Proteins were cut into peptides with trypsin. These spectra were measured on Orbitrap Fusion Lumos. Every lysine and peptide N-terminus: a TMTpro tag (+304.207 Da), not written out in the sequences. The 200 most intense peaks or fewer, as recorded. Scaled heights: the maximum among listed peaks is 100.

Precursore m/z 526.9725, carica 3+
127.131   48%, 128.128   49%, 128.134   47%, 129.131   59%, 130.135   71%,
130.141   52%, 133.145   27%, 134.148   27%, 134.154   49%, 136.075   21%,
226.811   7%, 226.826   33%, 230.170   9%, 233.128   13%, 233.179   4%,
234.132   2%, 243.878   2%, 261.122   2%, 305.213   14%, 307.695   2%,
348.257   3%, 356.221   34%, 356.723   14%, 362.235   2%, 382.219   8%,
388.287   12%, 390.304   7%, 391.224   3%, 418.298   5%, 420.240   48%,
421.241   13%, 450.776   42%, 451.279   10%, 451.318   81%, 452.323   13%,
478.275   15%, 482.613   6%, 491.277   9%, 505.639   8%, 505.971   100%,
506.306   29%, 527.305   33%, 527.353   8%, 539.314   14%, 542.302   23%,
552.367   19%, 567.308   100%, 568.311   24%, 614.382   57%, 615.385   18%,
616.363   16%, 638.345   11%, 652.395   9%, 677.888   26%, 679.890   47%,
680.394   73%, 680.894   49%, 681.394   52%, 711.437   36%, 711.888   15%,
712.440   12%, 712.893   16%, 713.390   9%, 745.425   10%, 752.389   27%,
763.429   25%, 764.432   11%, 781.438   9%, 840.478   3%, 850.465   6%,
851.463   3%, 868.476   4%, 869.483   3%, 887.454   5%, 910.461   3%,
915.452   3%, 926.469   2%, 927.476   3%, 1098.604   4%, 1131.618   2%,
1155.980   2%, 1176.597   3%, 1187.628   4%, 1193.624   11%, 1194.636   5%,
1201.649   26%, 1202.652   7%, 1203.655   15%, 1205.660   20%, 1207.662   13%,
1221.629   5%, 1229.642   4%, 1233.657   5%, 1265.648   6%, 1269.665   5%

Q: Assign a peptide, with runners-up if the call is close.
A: DFITSPYK [0.99]

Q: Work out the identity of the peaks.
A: reporter (127.131) | reporter (128.128) | reporter (128.134) | reporter (129.131) | reporter (130.135) | reporter (130.141) | reporter (133.145) | reporter (134.148) | reporter (134.154) | Y immonium (136.075) | internal PY-CO (233.128) | internal PY-CO isotope (234.132) | internal PY (261.122) | cleaved tag (305.213) | y2 2+ (307.695) | y3 2+ (356.221) | y3 2+ isotope (356.723) | y4-NH3 2+ (391.224) | b1 (420.240) | b1 isotope (421.241) | y1 (451.318) | y1 isotope (452.323) | a2 (539.314) | b2 (567.308) | b2 isotope (568.311) | y2 (614.382) | y2 isotope (615.385) | a3 (652.395) | b3 (680.394) | b3 isotope (681.394) | y3 (711.437) | y3 isotope (712.440) | b4-H2O (763.429) | b4-H2O isotope (764.432) | b4 (781.438) | a5 (840.478) | b5-H2O (850.465) | b5-H2O isotope (851.463) | b5 (868.476) | b5 isotope (869.483)

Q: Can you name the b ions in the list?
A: b1, b2, b3, b4 and b5.

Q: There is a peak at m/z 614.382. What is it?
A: That peak, m/z 614.382, is y2: the last 2 residues (YK), charge 1+.